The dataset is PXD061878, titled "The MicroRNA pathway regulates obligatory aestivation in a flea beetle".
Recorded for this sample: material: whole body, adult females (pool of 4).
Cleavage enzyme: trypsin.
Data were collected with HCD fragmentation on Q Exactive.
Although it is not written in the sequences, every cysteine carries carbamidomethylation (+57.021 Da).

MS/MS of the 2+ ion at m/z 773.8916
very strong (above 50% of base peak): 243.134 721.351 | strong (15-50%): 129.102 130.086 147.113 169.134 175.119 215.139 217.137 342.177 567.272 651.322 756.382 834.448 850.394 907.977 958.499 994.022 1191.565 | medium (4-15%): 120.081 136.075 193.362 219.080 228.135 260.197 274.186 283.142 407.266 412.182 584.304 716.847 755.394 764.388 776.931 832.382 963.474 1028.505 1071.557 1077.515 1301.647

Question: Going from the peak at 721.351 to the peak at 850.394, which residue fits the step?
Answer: Observed 129.043, residue mass 129.043, matched to glutamate (E).

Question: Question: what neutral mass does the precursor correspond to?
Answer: Neutral mass = 2 × (m/z − 1.00728) = 1545.769 Da.

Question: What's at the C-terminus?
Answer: Residue: lysine (K).

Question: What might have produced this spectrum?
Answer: IELNNLEPGQEYK
Confidence: secure

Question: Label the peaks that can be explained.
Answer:
129.102,y1-18
130.086,y1-17
136.075,imm Y
147.113,y1
215.139,a2
228.135,internal-LN
243.134,b2
283.142,internal-PGQ
342.177,internal-LNN
412.182,internal-EPGQ
567.272,y4
584.304,b5
721.351,y6
832.382,y7-18
850.394,y7
963.474,y8
1077.515,y9
1191.565,y10

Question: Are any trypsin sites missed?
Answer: No missed sites.

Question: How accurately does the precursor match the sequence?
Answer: Calculation gives m/z 773.8910, hence an error of +0.7 ppm.

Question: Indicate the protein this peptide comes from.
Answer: non-specific serine/threonine protein kinase (PSYICH_LOCUS4557, A0A9P0CR31), residues 4202 to 4214.

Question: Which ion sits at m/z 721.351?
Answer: The peak at m/z 721.351 belongs to y6, i.e. the last 6 residues (PGQEYK), charge 1+.